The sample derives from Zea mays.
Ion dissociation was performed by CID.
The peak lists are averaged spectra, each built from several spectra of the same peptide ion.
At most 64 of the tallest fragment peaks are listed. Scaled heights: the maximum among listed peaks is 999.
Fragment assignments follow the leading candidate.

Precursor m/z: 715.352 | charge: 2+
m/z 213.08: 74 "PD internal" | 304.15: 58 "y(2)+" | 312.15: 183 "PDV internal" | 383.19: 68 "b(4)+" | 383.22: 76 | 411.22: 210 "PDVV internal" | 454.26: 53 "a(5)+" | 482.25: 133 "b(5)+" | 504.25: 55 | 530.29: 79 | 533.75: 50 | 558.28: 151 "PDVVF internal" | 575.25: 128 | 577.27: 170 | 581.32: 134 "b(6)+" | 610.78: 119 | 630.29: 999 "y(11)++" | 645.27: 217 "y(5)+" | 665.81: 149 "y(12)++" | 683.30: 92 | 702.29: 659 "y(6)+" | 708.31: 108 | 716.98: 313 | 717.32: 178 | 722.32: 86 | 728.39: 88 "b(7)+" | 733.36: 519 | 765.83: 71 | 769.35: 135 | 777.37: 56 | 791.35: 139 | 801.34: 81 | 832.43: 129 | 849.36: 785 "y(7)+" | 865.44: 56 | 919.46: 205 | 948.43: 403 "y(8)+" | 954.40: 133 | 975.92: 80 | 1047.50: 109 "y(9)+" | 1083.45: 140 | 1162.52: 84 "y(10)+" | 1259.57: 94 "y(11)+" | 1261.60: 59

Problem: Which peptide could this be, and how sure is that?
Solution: VAPDVVFGPEDER
Conf.: 0.99